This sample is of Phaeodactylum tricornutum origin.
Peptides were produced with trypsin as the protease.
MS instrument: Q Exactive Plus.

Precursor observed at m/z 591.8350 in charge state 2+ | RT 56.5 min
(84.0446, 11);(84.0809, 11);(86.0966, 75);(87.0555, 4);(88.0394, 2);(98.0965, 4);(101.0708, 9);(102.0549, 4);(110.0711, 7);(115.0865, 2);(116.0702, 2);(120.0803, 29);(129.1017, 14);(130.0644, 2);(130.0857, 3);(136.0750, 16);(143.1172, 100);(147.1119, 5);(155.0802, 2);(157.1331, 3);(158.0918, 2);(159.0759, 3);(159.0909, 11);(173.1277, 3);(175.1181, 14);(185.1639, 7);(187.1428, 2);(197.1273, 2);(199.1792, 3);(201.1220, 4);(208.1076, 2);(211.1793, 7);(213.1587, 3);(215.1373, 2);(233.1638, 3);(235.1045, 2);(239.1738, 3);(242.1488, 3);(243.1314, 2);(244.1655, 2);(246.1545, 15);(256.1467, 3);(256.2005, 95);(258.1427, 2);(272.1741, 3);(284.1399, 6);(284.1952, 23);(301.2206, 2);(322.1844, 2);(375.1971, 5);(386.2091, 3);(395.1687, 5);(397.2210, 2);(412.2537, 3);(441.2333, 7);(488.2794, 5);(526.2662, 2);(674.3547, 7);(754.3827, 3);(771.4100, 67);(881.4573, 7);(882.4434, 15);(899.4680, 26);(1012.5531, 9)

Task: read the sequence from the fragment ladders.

A precursor at m/z 591.8350 with charge 2+ means a neutral mass of 1181.655 Da.

With water plus a proton (19.018) as the starting point, the y ladder from the C-terminus reads:
y1 175.1181: +156.1003 = R
y2 246.1545: +71.0364 = A
y3 375.1971: +129.0426 = E
y4 488.2794: +113.0823 = L/I
y5 674.3547: +186.0753 = W
y6 771.4100: +97.0553 = P
y7 899.4680: +128.0580 = Q
y8 1012.5531: +113.0851 = L/I
Gap from the last y ion to MH+: 170.11 = L/I with the terminal +57.02

The b ions, taken from the N-terminus, build up from a proton (1.007):
b ion 284.1952: +283.1879 = a gap (residues unknown)
b ion 412.2537: +128.0585 = Q

Record: peptide (+57.02)-LLQPWLEAR, matched; mass 1181.656 Da, calculated. Caveat: nothing in these steps tells L from I.

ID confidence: 85%
Fragment ions: 84.0446 [immonium E-H2O], 86.0966 [immonium L/I], 101.0708 [immonium Q], 102.0549 [immonium E], 143.1172 [a1+], 158.0918 [y1-NH3+], 159.0909 [immonium W], 175.1181 [y1+], 215.1373 [internal-LE-CO], 242.1488 [internal-LQ], 243.1314 [internal-LE], 246.1545 [y2+], 256.2005 [a2+], 284.1399 [internal-PW], 284.1952 [b2+], 375.1971 [y3+], 386.2091 [y6++], 397.2210 [internal-PWL], 412.2537 [b3+], 441.2333 [y7-H2O++], 488.2794 [y4+], 526.2662 [internal-PWLE], 674.3547 [y5+], 754.3827 [y6-NH3+], 771.4100 [y6+], 881.4573 [y7-H2O+], 882.4434 [y7-NH3+], 899.4680 [y7+], 1012.5531 [y8+]